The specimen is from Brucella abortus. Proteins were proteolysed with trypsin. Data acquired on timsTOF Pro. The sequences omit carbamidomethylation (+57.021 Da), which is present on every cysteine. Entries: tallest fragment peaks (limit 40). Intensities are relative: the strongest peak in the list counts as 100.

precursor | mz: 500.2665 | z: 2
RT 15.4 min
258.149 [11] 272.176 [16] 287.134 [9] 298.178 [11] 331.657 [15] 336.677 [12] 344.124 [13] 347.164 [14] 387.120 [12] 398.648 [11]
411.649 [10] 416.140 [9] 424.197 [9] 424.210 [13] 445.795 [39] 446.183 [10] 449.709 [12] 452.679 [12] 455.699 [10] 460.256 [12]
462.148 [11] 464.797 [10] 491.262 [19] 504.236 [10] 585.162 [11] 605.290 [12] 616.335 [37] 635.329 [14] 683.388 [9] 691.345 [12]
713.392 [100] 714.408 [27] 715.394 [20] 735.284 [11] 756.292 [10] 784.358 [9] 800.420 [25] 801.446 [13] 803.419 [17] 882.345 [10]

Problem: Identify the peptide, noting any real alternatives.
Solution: AGASPGVIDGR
How sure: very strong
Alternative assignments: n/a

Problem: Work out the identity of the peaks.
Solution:
- 347.164: y3
- 460.256: y4
- 616.335: y6
- 713.392: y7
- 800.420: y8
- 287.134: b4
- 491.262: p-H2O^2+

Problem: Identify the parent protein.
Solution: L,D-TPase catalytic domain-containing protein (BruAb1_1841, Q57B29), residues 143 to 153.

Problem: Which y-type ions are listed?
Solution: y3, y4, y6, y7 and y8.